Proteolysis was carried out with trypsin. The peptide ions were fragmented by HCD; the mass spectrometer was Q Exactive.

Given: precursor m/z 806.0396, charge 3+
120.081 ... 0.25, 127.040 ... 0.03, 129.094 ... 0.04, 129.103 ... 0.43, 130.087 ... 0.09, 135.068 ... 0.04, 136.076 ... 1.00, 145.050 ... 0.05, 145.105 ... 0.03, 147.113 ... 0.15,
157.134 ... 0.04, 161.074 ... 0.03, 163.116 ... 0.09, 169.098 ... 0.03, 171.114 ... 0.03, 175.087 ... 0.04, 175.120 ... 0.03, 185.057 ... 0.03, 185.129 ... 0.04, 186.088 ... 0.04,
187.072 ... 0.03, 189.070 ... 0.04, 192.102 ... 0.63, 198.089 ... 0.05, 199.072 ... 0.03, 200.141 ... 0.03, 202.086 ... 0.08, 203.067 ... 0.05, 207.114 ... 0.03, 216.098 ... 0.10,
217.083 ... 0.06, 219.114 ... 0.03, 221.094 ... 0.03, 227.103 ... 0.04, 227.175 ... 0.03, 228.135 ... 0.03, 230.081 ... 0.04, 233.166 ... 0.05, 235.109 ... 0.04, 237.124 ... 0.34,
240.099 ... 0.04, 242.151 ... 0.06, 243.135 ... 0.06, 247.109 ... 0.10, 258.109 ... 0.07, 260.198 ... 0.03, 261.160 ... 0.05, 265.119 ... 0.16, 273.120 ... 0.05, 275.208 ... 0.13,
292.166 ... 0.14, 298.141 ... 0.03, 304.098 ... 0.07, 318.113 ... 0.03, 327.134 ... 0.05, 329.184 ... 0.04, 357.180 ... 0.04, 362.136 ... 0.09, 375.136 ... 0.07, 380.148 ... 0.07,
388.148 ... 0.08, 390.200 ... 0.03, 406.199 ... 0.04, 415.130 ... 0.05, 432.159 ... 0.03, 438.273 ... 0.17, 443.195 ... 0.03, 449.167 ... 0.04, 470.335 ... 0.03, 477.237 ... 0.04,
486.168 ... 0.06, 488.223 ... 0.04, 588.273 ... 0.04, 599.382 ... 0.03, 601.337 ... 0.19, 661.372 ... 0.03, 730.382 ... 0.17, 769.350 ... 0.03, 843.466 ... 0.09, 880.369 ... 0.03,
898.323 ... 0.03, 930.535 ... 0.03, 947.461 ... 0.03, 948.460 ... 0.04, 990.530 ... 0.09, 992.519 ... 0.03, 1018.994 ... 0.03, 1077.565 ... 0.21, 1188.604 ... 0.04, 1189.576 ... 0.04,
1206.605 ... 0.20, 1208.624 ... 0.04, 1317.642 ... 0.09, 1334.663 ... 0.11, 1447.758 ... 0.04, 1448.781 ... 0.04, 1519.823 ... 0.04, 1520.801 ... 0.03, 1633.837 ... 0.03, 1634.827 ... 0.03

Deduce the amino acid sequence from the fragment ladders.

Neutral precursor mass: 2415.097 Da, from m/z 806.0396 at charge 3+.

y ladder from the C-terminus, baseline water + proton = 19.018:
y1 147.113: +128.095 = K
y2 275.208: +128.095 = K
y3 438.273: +163.065 = Y
y4 601.337: +163.064 = Y
y5 730.382: +129.045 = E
y6 843.466: +113.084 = L/I
y7 990.530: +147.064 = F
y8 1077.565: +87.035 = S
y9 1206.605: +129.040 = E
y10 1334.663: +128.058 = Q
y11 1447.758: +113.095 = L/I
y ion 1633.837: +186.079 = a gap that may be W, or A + D, or E + G (this step gives no order)
Remaining mass between the last y ion and MH+: 782.27 = an unassigned stretch

From the N-terminus, the b series, with one proton (1.007) as its origin:
b2 265.119: +264.112 = a gap that may be T + Y (this step gives no order)
b3 380.148: +115.029 = D
b ion 898.323: +518.175 = an unassigned stretch

Given the precursor mass, the b ion at 380.148 and the y ion at 1633.837 break bonds that are 403.13 apart: an unassigned stretch
Given the precursor mass, the b ion at 898.323 and the y ion at 1633.837 break bonds that are 115.05 apart: D
Given the precursor mass, the b ion at 898.323 and the y ion at 1447.758 break bonds that are 71.03 apart: A

The steps fix <gap 264.112>D<gap 403.13>DALQESFLEYYKK, where a mass stands for residues that they leave open. I and L are not distinguished.

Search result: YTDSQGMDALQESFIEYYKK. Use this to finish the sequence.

264.112: YT, 264.111 by calculation
403.13: SQGM, 403.153 by calculation
The peptide's calculated mass is 2415.094 Da.

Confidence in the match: confident, 99%
What each peak is: 120.081 [immonium F] | 129.103 [y1-H2O] | 130.087 [y1-NH3] | 136.076 [immonium Y] | 147.113 [y1] | 157.134 [int(AL-CO)] | 161.074 [int(GM-CO)] | 185.057 [int(DS-H2O)] | 185.129 [int(AL)] | 186.088 [int(QG)] | 187.072 [int(DA)] | 189.070 [int(GM)] | 198.089 [int(SQ-H2O)] | 199.072 [int(TD-H2O)] | 203.067 [int(DS)] | 207.114 [int(SF-CO)] | 216.098 [int(SQ)] | 217.083 [int(TD)] | 233.166 [int(FI-CO)] | 235.109 [int(SF)] | 237.124 [a2] | 240.099 [int(QE-H2O)] | 242.151 [int(LQ)] | 243.135 [int(IE)] | 247.109 [b2-H2O] | 258.109 [int(QE)] | 261.160 [int(FI)] | 265.119 [b2] | 273.120 [int(SQG)] | 275.208 [y2] | 292.166 [int(YK)] | 304.098 [int(GMD)] | 318.113 [int(MDA)] | 327.134 [int(YY)] | 357.180 [y5-NH3^2] | 362.136 [b3-H2O] | 375.136 [int(GMDA)] | 380.148 [b3] | 388.148 [int(DSQG)] | 406.199 [int(IEY)] | 432.159 [int(QGMD)] | 438.273 [y3] | 449.167 [b4-H2O] | 477.237 [int(ESFI)] | 601.337 [y4] | 730.382 [y5] | 843.466 [y6] | 898.323 [b8] | 990.530 [y7] | 1018.994 [y17^2] | 1077.565 [y8] | 1188.604 [y9-H2O] | 1189.576 [y9-NH3] | 1206.605 [y9] | 1317.642 [y10-NH3] | 1334.663 [y10] | 1447.758 [y11] | 1633.837 [y13] | 1634.827 [y13 13C]